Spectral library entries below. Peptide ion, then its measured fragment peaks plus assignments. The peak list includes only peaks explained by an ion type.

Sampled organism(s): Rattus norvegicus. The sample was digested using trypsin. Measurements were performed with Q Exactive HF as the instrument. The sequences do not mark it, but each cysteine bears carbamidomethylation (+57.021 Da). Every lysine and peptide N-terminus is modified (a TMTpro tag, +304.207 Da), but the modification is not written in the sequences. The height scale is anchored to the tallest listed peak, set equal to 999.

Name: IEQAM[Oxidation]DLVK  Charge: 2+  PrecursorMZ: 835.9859
305.21 314 cleaved tag
390.30 222 a1
418.30 423 b1
451.32 938 y1
547.34 268 b2
550.39 220 y2
647.41 91 a3
663.47 349 y3
675.40 294 b3
718.44 63 a4
746.44 313 b4
778.50 190 y4
829.47 100 b5-CH4SO
861.54 186 y5-CH4SO
932.57 168 y6-CH4SO
944.50 387 b6-CH4SO
996.58 65 y6
1008.50 225 b6
1057.58 249 b7-CH4SO
1060.63 105 y7-CH4SO
1121.58 140 b7
1156.65 293 b8-CH4SO
1189.68 218 y8-CH4SO
1220.65 153 b8
1253.67 74 y8
1670.97 999 p
Match confidence: 99%

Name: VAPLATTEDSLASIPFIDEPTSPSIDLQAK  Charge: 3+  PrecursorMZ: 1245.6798
217.13 135 internal-PF-CO
245.13 231 internal-PF
346.12 112 internal-TED
358.21 85 internal-IPF
404.28 224 b1
413.20 65 internal-PSID
447.17 99 internal-TTED
451.32 253 y1
473.24 188 internal-PFID
475.32 457 b2
522.36 308 y2
572.37 63 b3
602.28 196 internal-PFIDE
633.39 56 y3-NH3
650.42 230 y3
685.46 516 b4
756.49 999 b5
763.50 329 y4
839.53 232 b6-H2O
857.54 799 b6
878.53 383 y5
940.58 651 b7-H2O
958.59 333 b7
991.61 90 y6
1069.62 482 b8-H2O
1078.64 57 y7
1087.63 293 b8
1175.70 950 y8
1184.65 149 b9-H2O
1202.66 351 b9
1262.73 205 y9
1271.68 561 b10-H2O
1289.69 696 b10
1363.78 65 y10
1374.78 57 a11
1384.76 245 b11-H2O
1402.78 195 b11
1442.81 96 y11-H2O
1460.83 904 y11
1473.81 283 b12
1542.83 324 b13-H2O
1560.84 199 b13
1571.86 70 y12-H2O
1589.87 118 y12
1655.92 273 b14-H2O
1673.93 59 b14
1704.90 153 y13
2044.09 59 y16-H2O
2062.10 415 y16
Match confidence: 99%